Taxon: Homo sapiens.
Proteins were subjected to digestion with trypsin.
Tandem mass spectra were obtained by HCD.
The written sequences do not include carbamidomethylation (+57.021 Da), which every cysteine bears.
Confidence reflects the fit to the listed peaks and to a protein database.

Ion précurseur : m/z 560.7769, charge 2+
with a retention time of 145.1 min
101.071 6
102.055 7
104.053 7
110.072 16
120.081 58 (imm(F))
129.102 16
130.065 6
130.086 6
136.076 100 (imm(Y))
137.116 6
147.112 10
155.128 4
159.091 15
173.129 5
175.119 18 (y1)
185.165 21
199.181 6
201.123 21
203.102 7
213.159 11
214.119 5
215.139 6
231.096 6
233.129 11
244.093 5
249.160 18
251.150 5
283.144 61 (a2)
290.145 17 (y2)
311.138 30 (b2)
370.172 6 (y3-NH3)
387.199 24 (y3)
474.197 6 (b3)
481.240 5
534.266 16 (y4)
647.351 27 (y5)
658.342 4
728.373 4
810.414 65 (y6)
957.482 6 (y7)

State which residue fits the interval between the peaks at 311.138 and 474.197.
For a gap of 163.059, the match is tyrosine (Y), with residue mass 163.063.

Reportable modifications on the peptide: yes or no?
The answer is yes: deamidation on N7.

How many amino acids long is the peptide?
It contains 8 residues.

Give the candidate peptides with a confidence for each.
YFYLFPN(+0.98)R
How sure: high
Other contenders: none

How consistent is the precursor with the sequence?
theoretical_mz=560.7767; error=+0.3 ppm.

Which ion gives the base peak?
What appears at m/z 136.076 is imm(Y), namely the immonium ion of tyrosine.